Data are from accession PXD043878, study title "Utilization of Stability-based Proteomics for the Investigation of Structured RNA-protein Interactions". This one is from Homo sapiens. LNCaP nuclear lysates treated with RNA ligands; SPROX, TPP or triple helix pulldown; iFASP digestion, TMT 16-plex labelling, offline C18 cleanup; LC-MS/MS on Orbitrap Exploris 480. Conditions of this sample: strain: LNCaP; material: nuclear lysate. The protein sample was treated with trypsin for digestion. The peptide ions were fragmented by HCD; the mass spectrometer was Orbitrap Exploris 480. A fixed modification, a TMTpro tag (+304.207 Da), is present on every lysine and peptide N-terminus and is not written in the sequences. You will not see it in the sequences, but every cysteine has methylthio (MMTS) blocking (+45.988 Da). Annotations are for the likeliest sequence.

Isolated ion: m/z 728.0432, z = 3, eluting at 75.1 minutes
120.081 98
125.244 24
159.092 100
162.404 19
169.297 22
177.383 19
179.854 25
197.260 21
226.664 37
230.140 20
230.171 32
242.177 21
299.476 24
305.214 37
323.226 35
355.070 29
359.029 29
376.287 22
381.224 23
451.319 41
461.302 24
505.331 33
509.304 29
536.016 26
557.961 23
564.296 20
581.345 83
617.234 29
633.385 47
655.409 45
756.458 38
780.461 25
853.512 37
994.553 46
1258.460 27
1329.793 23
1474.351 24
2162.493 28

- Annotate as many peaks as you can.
  120.081,imm. F
159.092,imm. W
305.214,tag ion
451.319,y1
505.331,b2
633.385,b3
655.409,y3
756.458,y4
780.461,b4
853.512,y5
994.553,b6

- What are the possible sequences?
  {"SIQFVDWCPTGFK": "high, 99%"}

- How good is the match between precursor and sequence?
  Taking 728.0489 as the calculated m/z, the error equals -7.8 ppm.

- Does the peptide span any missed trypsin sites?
  No site was missed.